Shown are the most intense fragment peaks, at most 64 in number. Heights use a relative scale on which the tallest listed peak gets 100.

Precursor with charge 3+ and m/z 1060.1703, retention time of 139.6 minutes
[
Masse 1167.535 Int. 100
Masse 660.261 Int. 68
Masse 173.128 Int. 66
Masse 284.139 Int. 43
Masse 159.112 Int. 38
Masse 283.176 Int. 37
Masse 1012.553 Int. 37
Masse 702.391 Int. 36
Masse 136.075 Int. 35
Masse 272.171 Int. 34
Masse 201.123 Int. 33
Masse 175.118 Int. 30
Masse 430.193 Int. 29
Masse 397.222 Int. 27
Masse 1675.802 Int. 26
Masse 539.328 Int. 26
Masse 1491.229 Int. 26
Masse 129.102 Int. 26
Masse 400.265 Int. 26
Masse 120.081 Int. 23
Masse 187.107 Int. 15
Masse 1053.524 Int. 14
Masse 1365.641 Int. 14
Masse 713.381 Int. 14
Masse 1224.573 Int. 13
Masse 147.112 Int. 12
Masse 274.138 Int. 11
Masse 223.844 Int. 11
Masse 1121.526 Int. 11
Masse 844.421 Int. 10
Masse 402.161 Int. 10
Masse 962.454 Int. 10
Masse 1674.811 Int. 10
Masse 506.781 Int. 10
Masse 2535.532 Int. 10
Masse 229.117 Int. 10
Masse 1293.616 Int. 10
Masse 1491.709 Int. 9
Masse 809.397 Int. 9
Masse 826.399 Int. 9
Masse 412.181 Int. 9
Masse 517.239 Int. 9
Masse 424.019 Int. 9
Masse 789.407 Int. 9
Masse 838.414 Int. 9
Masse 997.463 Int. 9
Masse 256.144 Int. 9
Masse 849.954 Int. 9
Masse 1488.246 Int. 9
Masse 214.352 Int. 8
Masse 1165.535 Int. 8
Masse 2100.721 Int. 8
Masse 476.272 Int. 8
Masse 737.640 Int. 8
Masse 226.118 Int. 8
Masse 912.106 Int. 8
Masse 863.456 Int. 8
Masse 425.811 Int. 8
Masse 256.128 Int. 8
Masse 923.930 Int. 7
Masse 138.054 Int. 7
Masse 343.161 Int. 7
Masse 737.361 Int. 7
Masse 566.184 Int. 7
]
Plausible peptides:
* SVSSSPWLPQDGFDPSDYAEPMDAVVKPR with an M+1 precursor - highly likely, 90%
Mods: none
Calculated monoisotopic mass: 3176.4761 Da
Bond coverage: 10 of 28
Protein match: Rho GTPase-activating protein 35 (ARHGAP35, Q9NRY4)
Protein's organism: Homo sapiens
Assigned peaks: 120.08 (imm. F) | 136.08 (imm. Y) | 159.11 (a2) | 175.12 (y1) | 187.11 (b2) | 226.12 (internal PQ) | 256.13 (b3-H2O) | 256.14 (internal PW-CO) | 272.17 (y2) | 274.14 (b3) | 284.14 (internal PW) | 343.16 (b4-H2O) | 397.22 (internal PWL) | 400.27 (y3) | 430.19 (b5-H2O) | 506.78 (y9^2) | 660.26 (internal PQDGFD) | 737.36 (internal PWLPQD) | 826.40 (b8-H2O) | 844.42 (b8) | 997.46 (y18^2) | 1012.55 (y9) | 1167.54 (y21^2) | 1365.64 (y24^2) | 1674.81 (y15) | 1675.80 (y15 iso1)

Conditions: Sample origin: Homo sapiens. Conditions of this sample: method: strong cation exchange fractionation; extract: strong cation exchange peptide fraction; fraction: SCX fraction 5. The proteins were cleaved with trypsin. MS/MS fragmentation: HCD.